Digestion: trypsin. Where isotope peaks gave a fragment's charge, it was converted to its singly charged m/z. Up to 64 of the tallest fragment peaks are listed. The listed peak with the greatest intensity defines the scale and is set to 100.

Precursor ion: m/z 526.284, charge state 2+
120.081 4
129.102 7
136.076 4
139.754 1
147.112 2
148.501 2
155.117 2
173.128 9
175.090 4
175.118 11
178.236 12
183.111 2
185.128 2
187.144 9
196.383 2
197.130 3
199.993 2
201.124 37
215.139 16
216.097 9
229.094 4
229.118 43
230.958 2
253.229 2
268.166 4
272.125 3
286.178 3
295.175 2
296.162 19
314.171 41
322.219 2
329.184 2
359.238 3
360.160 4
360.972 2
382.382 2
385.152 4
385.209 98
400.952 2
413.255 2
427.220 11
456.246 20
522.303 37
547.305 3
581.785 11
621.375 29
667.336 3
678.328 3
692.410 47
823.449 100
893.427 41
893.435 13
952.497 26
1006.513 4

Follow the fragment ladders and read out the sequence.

Precursor m/z = 526.284, charge = 2+, neutral mass = 1050.553 Da.

Take water plus a proton (19.018) as the start and read the y series from the C-terminus:
y1 175.118: +156.100 = R
y3 359.238: +184.120 = possibly A + L/I
y4 522.303: +163.065 = Y
y5 621.375: +99.072 = V
y6 692.410: +71.035 = A
y7 823.449: +131.039 = M
y8 952.497: +129.048 = E
Final y -> MH+: 99.06 = V

b series, read from the N-terminus, starting from a proton (1.007):
b2 229.118: +228.111 = possibly D + L/I, or E + V, or M + P
b3 360.160: +131.042 = M

Together the steps give VEMAVY[184.120 Da]R, with each open stretch written as its mass.

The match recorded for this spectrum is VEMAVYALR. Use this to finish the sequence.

AL weighs 184.121, for the gap of 184.120.
Whole peptide: calculated 1050.553 Da, measured 1050.553.

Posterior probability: 99%
Annotation: y1 +R (175.118); y3 +AL (359.238); y4 +Y (522.303); y5 +V (621.375); y6 +A (692.410); y7 +M (823.449); y8 +E (952.497); b2 +VE (229.118); b3 +M (360.160); a2 (201.124); internal AL (185.128); Imm-Y (136.076)